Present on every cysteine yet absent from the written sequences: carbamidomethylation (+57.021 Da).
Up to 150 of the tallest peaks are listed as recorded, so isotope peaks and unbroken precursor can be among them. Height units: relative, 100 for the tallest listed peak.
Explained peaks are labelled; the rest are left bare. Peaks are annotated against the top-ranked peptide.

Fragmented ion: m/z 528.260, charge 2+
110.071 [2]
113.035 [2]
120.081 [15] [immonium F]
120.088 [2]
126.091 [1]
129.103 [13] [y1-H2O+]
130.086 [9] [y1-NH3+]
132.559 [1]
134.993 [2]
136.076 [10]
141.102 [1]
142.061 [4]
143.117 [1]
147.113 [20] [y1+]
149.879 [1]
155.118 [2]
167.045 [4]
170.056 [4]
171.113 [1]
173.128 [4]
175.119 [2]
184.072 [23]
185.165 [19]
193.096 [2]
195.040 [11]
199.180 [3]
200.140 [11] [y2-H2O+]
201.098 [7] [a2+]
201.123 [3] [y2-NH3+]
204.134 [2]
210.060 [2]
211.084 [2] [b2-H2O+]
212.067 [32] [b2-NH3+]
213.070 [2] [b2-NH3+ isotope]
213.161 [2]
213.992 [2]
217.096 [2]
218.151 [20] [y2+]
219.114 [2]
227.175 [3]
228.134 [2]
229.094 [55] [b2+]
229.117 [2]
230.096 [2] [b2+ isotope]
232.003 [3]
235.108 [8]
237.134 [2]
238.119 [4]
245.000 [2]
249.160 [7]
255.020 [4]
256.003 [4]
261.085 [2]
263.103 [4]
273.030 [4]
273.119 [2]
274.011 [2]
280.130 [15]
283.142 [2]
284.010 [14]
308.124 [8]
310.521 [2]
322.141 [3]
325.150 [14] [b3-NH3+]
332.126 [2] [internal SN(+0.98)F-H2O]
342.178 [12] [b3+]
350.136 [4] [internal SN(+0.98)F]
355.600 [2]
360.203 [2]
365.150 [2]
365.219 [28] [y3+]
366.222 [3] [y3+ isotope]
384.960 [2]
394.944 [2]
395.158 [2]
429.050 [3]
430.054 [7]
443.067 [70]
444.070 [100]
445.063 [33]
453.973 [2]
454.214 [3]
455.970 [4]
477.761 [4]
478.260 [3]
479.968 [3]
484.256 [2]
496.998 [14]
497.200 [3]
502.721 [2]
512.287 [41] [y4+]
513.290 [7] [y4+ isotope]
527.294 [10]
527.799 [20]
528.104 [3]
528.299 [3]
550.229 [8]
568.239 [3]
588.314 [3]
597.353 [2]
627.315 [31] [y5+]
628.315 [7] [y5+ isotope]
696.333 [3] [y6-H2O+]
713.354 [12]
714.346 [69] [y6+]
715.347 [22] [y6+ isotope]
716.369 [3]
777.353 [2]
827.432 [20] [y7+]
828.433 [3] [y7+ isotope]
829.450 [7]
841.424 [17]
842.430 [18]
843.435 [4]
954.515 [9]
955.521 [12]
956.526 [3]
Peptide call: NNISN(+0.98)FFAK (firm, 99%)
Mods: deamidation on N5 | Bonds covered: 7 of 8 | Species: Homo sapiens | Residues whose order the peaks leave open: none

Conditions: The origin of the sample is Homo sapiens. Proteins were subjected to digestion with trypsin. Ions fragmented via HCD.